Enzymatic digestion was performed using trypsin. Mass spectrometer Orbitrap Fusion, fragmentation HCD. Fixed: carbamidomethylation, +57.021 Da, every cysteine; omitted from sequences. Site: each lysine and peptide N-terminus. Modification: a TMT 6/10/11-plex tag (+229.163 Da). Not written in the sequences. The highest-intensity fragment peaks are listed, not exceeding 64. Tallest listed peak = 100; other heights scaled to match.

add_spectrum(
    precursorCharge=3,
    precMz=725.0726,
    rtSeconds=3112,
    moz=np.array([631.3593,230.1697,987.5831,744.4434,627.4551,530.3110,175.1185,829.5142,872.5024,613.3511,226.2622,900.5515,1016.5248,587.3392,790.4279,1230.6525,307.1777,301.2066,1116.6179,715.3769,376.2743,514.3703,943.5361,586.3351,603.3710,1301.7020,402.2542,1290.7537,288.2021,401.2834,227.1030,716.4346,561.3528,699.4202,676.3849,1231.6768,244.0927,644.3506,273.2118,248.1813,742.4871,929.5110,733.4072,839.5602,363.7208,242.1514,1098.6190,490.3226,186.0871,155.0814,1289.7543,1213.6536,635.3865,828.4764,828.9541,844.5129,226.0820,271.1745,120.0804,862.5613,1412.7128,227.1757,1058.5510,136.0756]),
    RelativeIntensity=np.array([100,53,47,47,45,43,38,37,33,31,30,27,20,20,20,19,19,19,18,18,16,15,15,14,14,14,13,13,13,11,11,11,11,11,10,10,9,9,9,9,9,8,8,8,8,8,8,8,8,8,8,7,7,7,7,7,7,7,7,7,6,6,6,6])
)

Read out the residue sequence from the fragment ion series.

A neutral mass of 2172.196 Da follows from the precursor at m/z 725.0726 with charge 3+.

y series | from C-terminus | start H2O + H+ (19.018):
y1 175.1185: +156.1007 = R
y2 288.2021: +113.0836 = L/I
y3 401.2834: +113.0813 = L/I
y4 514.3703: +113.0869 = L/I
y5 627.4551: +113.0848 = L/I
y6 742.4871: +115.0320 = D
y7 829.5142: +87.0271 = S
y8 900.5515: +71.0373 = A
y9 987.5831: +87.0316 = S
y10 1116.6179: +129.0348 = E
y11 1230.6525: +114.0346 = N
y12 1301.7020: +71.0495 = A
Gap between the last y ion and the whole peptide (MH+): 871.50 = a stretch that the mass alone does not identify

b ions: N-terminus first, starting mass one proton (1.007):
b1 301.2066: +300.1993 = A with the terminal +229.16
b2 402.2542: +101.0476 = T
b3 530.3110: +128.0568 = Q
b4 631.3593: +101.0483 = T
b5 744.4434: +113.0841 = L/I
b6 872.5024: +128.0590 = Q
b7 943.5361: +71.0337 = A

Peptide matched to the spectrum: ATQTLQANESASDILILR, computed mass 2172.195 Da. The mass differences alone cannot distinguish L from I.

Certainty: 0.99
Marked peaks: 175.12 y(1), 186.09 AN internal, 226.08 NE-H2O internal, 227.18 IL internal, 230.17 whole tag, 242.15 LQ internal, 244.09 NE internal, 271.17 y(2)-NH3, 273.21 a(1), 288.20 y(2), 301.21 b(1), 401.28 y(3), 402.25 b(2), 514.37 y(4), 530.31 b(3), 613.35 b(4)-H2O, 627.46 y(5), 631.36 b(4), 715.38 y(13)++, 742.49 y(6), 744.44 b(5), 829.51 y(7), 872.50 b(6), 900.55 y(8), 943.54 b(7), 987.58 y(9), 1098.62 y(10)-H2O, 1116.62 y(10), 1213.65 y(11)-NH3, 1230.65 y(11), 1301.70 y(12)